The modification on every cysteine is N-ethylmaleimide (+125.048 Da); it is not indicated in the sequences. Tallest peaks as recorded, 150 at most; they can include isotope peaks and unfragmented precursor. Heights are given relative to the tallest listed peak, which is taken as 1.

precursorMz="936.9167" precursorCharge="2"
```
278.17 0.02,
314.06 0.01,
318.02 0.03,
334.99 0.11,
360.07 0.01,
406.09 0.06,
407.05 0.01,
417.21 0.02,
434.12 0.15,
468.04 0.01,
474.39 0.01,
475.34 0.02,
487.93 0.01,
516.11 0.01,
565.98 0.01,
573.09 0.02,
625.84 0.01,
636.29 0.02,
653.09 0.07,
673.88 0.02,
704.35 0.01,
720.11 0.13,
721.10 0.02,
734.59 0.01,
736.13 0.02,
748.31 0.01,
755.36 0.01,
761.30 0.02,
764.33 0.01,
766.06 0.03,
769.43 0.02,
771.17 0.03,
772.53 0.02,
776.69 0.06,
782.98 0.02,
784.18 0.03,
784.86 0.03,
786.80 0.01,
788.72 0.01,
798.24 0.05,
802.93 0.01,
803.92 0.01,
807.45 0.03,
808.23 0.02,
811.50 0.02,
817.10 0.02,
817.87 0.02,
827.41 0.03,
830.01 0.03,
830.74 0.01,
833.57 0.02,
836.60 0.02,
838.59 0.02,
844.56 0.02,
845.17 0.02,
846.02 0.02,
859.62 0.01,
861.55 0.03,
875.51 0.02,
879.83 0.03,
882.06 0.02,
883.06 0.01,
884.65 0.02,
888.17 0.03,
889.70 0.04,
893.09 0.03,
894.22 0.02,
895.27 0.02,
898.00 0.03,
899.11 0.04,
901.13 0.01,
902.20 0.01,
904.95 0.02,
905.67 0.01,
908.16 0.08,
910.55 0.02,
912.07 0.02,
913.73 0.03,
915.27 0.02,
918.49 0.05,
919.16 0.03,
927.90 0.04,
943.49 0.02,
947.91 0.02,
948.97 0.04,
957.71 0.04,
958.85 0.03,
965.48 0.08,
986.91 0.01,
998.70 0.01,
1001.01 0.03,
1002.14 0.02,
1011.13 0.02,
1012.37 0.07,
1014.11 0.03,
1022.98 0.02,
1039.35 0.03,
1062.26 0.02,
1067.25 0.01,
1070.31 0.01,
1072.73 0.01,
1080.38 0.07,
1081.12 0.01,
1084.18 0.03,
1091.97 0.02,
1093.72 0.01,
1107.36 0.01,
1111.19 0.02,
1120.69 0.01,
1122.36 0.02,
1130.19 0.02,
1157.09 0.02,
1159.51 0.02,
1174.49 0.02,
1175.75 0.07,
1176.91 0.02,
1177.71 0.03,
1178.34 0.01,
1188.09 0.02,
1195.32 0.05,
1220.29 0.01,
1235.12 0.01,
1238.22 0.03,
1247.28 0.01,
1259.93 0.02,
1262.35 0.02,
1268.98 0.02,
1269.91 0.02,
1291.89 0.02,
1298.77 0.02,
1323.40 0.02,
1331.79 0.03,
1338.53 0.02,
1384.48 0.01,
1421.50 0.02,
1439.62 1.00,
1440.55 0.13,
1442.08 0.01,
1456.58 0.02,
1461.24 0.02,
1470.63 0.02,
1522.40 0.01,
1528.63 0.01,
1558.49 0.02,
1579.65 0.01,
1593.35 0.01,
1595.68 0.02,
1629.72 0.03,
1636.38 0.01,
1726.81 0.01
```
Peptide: NYGVPFDN[Deamidated]GAAISCYR, 95%
PTMs: deamidation on N8 | Monoisotopic mass: 1871.8148 Da | Explained intensity: 42% | Bond coverage: 8 of 15 | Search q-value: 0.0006 | Measured neutral mass: 1871.819 Da | Residues whose order the peaks leave open: P5-F6, N8-A11, S13-R16
Assigned peaks:
278.17  b2
318.02  b3-NH3
334.99  b3
406.09  a4
417.21  b4-NH3
434.12  b4
653.09  y4
720.11  y12++
766.06  y5
798.24  y14++
879.83  y15++
908.16  b8 or y7
927.90  precursor-H2O++
1080.38  y9
1195.32  y10
1439.62  y12
1440.55  y12 isotope

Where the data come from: Protease: trypsin. The measurements used Orbitrap Fusion Lumos as the mass spectrometer and CID for fragmentation. Fragment masses are of low resolution, good to about 0.5 m/z.